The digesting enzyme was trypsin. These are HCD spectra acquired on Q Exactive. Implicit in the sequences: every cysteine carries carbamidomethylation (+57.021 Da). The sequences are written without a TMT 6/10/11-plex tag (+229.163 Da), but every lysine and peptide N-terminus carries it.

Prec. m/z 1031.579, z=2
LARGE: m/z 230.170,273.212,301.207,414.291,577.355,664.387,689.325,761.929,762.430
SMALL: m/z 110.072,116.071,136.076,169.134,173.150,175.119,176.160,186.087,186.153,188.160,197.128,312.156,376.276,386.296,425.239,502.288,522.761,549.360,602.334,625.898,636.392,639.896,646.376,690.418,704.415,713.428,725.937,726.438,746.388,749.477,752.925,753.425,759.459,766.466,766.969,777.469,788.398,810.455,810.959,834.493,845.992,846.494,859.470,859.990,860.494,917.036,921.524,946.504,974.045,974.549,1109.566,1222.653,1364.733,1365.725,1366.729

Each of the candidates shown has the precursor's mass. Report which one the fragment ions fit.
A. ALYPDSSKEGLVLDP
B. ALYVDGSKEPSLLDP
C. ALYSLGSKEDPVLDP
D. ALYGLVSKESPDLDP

Option: C; peptide: ALYSLGSKEDPVLDP.

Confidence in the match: 0.99
Peaks accounted for:
| m/z | ion |
|---|---|
| 116.071 | y1 |
| 136.076 | immonium Y |
| 169.134 | PV-CO internal |
| 197.128 | PV internal |
| 230.170 | tag ion |
| 273.212 | a1 |
| 301.207 | b1 |
| 312.156 | DPV internal |
| 386.296 | a2 |
| 414.291 | b2 |
| 425.239 | y4-H2O |
| 549.360 | a3 |
| 577.355 | b3 |
| 602.334 | KED internal |
| 636.392 | a4 |
| 639.896 | b8 2+ |
| 646.376 | b4-H2O |
| 664.387 | b4 |
| 704.415 | b9 2+ |
| 749.477 | a5 |
| 752.925 | b10-H2O 2+ |
| 753.425 | b10-H2O 2+ 13C |
| 759.459 | b5-H2O |
| 761.929 | b10 2+ |
| 762.430 | b10 2+ 13C |
| 777.469 | b5 |
| 810.455 | b11 2+ |
| 810.959 | b11 2+ 13C |
| 834.493 | b6 |
| 859.990 | b12 2+ |
| 860.494 | b12 2+ 13C |
| 921.524 | b7 |
| 974.045 | b14 2+ |
| 974.549 | b14 2+ 13C |